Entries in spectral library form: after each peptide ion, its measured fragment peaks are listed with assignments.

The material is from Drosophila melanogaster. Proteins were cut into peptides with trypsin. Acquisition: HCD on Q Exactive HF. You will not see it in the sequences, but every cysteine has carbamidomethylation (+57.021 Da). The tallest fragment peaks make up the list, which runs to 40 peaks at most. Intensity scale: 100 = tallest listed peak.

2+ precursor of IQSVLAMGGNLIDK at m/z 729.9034
101.072/7 imm. Q
110.072/18
120.081/25
129.103/19 y1-H2O
130.086/8 y1-NH3
131.118/44
136.076/37
143.118/10
147.113/26 y1
175.119/22
187.144/7
204.134/10
214.156/10 a2
225.123/24 b2-NH3
242.150/100 b2
262.140/9 y2
297.155/21
300.192/10 internal SVL
311.173/50 b3-H2O
329.182/31 b3
342.175/18 internal GGNL
353.219/9
375.223/8 y3
410.239/26 b4-H2O
421.448/8
421.540/9
428.250/9 b4
544.252/9
640.313/8
659.374/7 y6
679.819/9
716.397/57 y7
847.436/63 y8
912.452/11
918.474/76 y9
1031.557/72 y10
1076.565/8
1130.623/20 y11
1217.662/75 y12
1219.643/7
Estimated probability: 99%

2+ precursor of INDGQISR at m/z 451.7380
64.122/3
64.125/2
64.141/3
64.164/2
64.308/2
64.326/3
69.071/4
70.066/6
72.082/11
76.424/2
84.045/2 imm. Q-NH3
84.081/14
86.097/100 imm. L/I
88.040/7 imm. D
101.071/2 imm. Q
110.072/12
126.211/2
129.102/9
130.087/3
136.076/3
143.118/6
147.113/3
158.093/10 y1-NH3
175.119/12 y1
181.098/2
183.114/3
186.088/7 internal GQ
200.140/2 a2
211.108/3 b2-NH3
220.457/25
228.135/3 b2
262.151/7 y2
356.071/7
357.069/3
375.235/7 y3
505.237/3
560.314/16 y5
603.312/6
675.346/16 y6
789.383/7 y7
Estimated probability: 99%

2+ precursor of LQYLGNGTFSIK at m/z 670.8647
101.072/22 imm. Q
110.072/7
120.081/14 imm. F
129.066/5
129.103/9 y1-H2O
131.118/18
132.081/6
136.076/10 imm. Y
141.102/32
143.118/18
147.113/8 y1
159.092/8
171.113/6
187.087/11
225.123/11 b2-NH3
227.103/11
242.150/36 b2
243.095/9
249.160/5
260.197/20 y2
272.176/29
298.118/6
300.171/45
302.757/5
315.146/16
340.188/12
347.228/5 y3
353.144/100
354.127/98
371.154/57
405.213/8 b3
428.230/10
486.293/56
494.300/5 y4
523.180/9
540.206/7
557.235/9
823.431/22 y8
936.522/10 y9
1099.579/20 y10
Estimated probability: 99%

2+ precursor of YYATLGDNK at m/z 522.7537
84.045/8
84.081/9 imm. K-NH3
86.097/29 imm. L/I
87.056/5 imm. N
110.072/11
117.066/10
129.102/16 y1-H2O
136.076/100 imm. Y
147.113/16 y1
171.149/7
175.119/22
187.108/5
199.109/6
199.145/5
200.140/3
212.103/6
215.102/3
227.102/8
240.096/9
246.156/6
260.088/5
261.156/14 y2
299.139/54 a2
327.132/10 b2
359.180/6
374.131/6
411.248/6
414.231/6
414.736/18
433.204/13 y4
474.705/5
546.291/8 y5
558.314/12
602.368/9
647.336/9 y6
700.360/6 y7-H2O
718.372/27 y7
731.406/8
785.438/6
828.466/6
Estimated probability: 99%

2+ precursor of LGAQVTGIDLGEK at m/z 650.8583
101.072/34 imm. Q
110.072/19
129.066/10 internal GA
129.103/11 y1-H2O
130.086/9 y1-NH3
141.102/17
143.118/8 a2
147.113/16 y1
169.097/13
171.113/41 b2
173.129/8
200.103/28 internal AQ
200.140/8
218.629/26
223.108/9
242.151/18 b3
257.124/22 internal GAQ
259.177/21
294.070/10
333.178/22 y3
351.091/15
356.193/7 internal GAQV
369.101/13
370.209/25 b4
387.187/8 internal TGID
424.255/9
440.143/9
446.262/36 y4
521.284/14 y10-H2O(2+)
561.288/23 y5
731.395/44 y7
747.385/8
832.443/100 y8
903.507/8
920.491/8
921.498/10
931.512/55 y9
1042.541/13 y10-NH3
1133.602/10
1187.627/12 y12
Estimated probability: 99%

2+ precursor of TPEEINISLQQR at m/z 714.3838
102.056/11 imm. E
110.072/10
129.102/8
133.043/14
136.076/13
147.114/12
171.113/27 a2
175.119/19 y1
199.108/39 b2
227.103/22 internal PE
259.092/11 internal EE
281.088/11
303.177/10 y2
310.139/12 b3-H2O
328.151/21 b3
356.146/34 internal PEE
420.247/14
429.199/8 a4
431.237/12 y3
457.192/38 b4
469.231/12 internal PEEI
533.325/12
542.280/9 a5
544.320/13 y4
570.277/10 b5
631.353/78 y5
655.345/8 y11-NH3(2+)
661.387/8
663.858/17 y11(2+)
684.318/10 b6
744.438/30 y6
774.470/9
841.449/8 y7-NH3
858.481/100 y7
875.519/21
971.565/56 y8
1028.522/9
1095.607/15
1100.608/43 y9
1229.651/31 y10
Estimated probability: 90%